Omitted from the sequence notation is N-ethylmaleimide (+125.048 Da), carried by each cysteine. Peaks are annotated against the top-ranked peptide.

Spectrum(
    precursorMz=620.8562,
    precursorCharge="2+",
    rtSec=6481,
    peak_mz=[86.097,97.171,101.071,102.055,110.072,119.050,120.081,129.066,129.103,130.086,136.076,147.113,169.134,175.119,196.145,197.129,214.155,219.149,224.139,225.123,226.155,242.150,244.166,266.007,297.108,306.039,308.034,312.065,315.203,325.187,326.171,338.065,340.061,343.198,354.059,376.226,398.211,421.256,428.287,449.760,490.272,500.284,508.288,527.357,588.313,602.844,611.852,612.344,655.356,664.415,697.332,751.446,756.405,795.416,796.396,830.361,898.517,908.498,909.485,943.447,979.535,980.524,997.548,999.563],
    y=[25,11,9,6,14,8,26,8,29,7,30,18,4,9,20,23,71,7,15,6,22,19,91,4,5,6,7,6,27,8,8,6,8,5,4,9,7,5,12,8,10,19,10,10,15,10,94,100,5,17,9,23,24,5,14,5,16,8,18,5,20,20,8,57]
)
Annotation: Imm-L/I = 86.097, a1+ = 101.071, Imm-H = 110.072, Imm-F = 120.081, y1-H2O+ = 129.103, y1-NH3+ = 130.086, y1+ = 147.113, a2+ = 214.155, b2-H2O+ = 224.139, b2-NH3+ = 225.123, y2-H2O+ = 226.155, b2+ = 242.150, y2+ = 244.166, y3+ = 315.203, b3-H2O+ = 325.187, b3-NH3+ = 326.171, b3+ = 343.198, y7++ = 376.226, b7-H2O++ = 398.211, int HVLA = 421.256, y4+ = 428.287, y8++ = 449.760, y9++ = 500.284, y5+ = 527.357, precursor-H2O++ = 611.852, precursor-NH3++ = 612.344, y6+ = 664.415, b6-NH3+ = 697.332, y7+ = 751.446, b7-H2O+ = 795.416, b7-NH3+ = 796.396, y8+ = 898.517, b8-H2O+ = 908.498, b8-NH3+ = 909.485, b9-H2O+ = 979.535, b9-NH3+ = 980.524, b9+ = 997.548, y9+ = 999.563
Possible peptides:
1. QITFSHVLAPK (confidence 99%)
Chemical formula: C58H93N15O15
Precursor error: +0.2 ppm
Intensity explained: 77%
Cleavages seen: 9 of 10
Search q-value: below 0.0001
From protein: Staphylococcal nuclease domain-containing protein 1 (Tudor-SN, Q9W0S7)
Protein positions: 52-62
Observed mass: 1239.698 Da

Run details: Biological source: Drosophila melanogaster. Experimental condition: strain: S2R+; material: cells; genotype: control knockdown (lacZ dsRNA). The protease here was trypsin. Fragmentation by HCD; spectra measured on Q Exactive Plus.